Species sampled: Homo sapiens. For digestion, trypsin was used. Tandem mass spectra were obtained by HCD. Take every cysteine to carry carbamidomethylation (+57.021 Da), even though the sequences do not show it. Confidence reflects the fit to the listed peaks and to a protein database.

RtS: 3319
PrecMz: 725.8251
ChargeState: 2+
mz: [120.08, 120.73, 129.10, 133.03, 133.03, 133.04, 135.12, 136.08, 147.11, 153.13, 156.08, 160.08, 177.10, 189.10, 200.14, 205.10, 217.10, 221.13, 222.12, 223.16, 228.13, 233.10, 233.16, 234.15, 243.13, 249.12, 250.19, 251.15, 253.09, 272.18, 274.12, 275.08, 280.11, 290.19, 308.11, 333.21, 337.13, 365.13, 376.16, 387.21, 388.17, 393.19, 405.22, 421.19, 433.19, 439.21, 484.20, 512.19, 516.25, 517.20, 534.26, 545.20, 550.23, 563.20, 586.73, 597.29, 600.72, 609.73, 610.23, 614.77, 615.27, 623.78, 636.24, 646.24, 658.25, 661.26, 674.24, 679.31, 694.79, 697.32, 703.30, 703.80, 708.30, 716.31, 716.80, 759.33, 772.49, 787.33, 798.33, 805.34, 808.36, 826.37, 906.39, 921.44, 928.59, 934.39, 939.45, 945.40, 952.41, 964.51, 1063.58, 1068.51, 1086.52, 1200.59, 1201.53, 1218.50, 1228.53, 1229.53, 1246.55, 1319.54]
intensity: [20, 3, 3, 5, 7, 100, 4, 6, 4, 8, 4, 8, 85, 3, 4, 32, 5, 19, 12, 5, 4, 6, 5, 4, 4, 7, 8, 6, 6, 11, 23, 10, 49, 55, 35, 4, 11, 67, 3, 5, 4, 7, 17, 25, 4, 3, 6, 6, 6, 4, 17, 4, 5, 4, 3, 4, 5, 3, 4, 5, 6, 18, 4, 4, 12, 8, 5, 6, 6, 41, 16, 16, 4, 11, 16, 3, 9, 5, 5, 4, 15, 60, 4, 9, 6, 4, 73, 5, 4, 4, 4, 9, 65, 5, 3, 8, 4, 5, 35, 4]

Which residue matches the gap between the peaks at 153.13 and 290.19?
They sit 137.06 apart, and that matches histidine (H) (residue mass 137.06).

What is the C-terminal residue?
K (lysine).

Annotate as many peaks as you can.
{"C(cam) immonium": 133.04, "a2": 177.10, "y7": 939.45, "b3": 365.13, "y8": 1086.52, "y6": 826.37, "y2": 290.19, "int FC-CO": 280.11, "y5": 697.32, "int FC": 308.11, "y9": 1246.55, "b2": 205.10, "int CFL": 421.19, "F immonium": 120.08, "y9 2+": 623.78, "y3": 405.22, "y4": 534.26, "y6-H2O": 808.36, "a3": 337.13, "y2-H2O": 272.18, "y7-H2O": 921.44, "y8-H2O": 1068.51, "y1": 153.13, "y5-H2O": 679.31, "b4": 512.19, "y4-H2O": 516.25, "Y immonium": 136.08, "int DH": 253.09, "y9-NH3 2+": 615.27, "a4": 484.20, "y9-H2O 2+": 614.77, "y3-H2O": 387.21, "y9-NH3": 1229.53, "int CFLE": 550.23, "y9-H2O": 1228.53, "int YEDH": 545.20, "y1-H2O": 135.12, "int LE": 243.13}

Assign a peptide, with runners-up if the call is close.
GFCFLEYEDHK[+6.0201]
Match confidence: firm
Competing matches: none found

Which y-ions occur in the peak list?
y1, y2, y3, y4, y5, y6, y7, y8 and y9.

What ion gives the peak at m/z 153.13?
The identity of the m/z 153.13 peak is y1: the last residue (K), charge 1+.

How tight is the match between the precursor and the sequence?
m/z calculated: 725.8238. Resulting error: +1.8 ppm.